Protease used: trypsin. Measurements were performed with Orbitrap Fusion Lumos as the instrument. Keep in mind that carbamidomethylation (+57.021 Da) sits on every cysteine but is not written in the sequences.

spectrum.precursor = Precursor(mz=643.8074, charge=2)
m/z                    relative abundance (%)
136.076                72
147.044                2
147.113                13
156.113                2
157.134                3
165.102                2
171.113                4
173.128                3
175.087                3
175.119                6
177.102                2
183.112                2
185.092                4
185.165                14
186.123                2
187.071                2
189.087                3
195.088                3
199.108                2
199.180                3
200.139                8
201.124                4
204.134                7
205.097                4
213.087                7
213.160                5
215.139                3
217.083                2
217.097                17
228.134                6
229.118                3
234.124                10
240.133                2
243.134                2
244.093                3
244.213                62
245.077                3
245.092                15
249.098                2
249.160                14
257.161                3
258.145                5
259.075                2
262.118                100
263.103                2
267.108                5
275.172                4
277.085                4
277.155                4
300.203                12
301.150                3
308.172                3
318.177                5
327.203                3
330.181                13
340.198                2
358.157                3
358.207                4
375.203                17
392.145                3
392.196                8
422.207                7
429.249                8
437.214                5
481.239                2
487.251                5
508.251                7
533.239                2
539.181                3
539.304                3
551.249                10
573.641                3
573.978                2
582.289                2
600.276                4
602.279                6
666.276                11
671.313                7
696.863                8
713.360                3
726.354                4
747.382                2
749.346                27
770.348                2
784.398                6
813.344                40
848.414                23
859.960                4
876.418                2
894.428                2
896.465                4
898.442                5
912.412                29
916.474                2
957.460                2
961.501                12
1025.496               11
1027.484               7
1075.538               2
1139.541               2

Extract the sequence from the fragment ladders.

The precursor at m/z 643.8074 with charge 2+ has a neutral mass of 1285.600 Da.

y series (read from the C-terminus; start 19.018, water plus a proton):
y1 147.113: +128.095 = K
y2 275.172: +128.059 = Q
y3 422.207: +147.035 = M(+15.99)
y4 551.249: +129.042 = E
y5 666.276: +115.027 = D
y6 813.344: +147.068 = F
y7 912.412: +99.068 = V
y8 1025.496: +113.084 = L/I
y9 1139.541: +114.045 = N
Gap between the last y ion and the whole peptide (MH+): 147.07 = F

b-ion ladder, read starting at the N-terminus, from a single proton (1.007):
b2 262.118: +261.111 = a gap consistent with F + N
b3 375.203: +113.085 = L/I

We match the spectrum to FNIVFDEM[Oxidation]QK, calculated mass 1285.601 Da. These steps cannot tell L from I.

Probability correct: 99%
Peaks accounted for: {"y1": 147.113, "y2": 275.172, "y3": 422.207, "y4": 551.249, "y5": 666.276, "y6": 813.344, "y7": 912.412, "y8": 1025.496, "y9": 1139.541, "b2": 262.118, "b3": 375.203, "y2-H2O": 257.161, "y2-NH3": 258.145, "y3-CH4SO": 358.207, "y4-CH4SO": 487.251, "y4-H2O": 533.239, "y5-CH4SO": 602.279, "y6-CH4SO": 749.346, "y7-CH4SO": 848.414, "y8-CH4SO": 961.501, "y9-CH4SO": 1075.538, "b2-NH3": 245.092, "a2": 234.124, "int NIV": 327.203, "int FDE": 392.145, "int FDEM[Oxidation]": 539.181}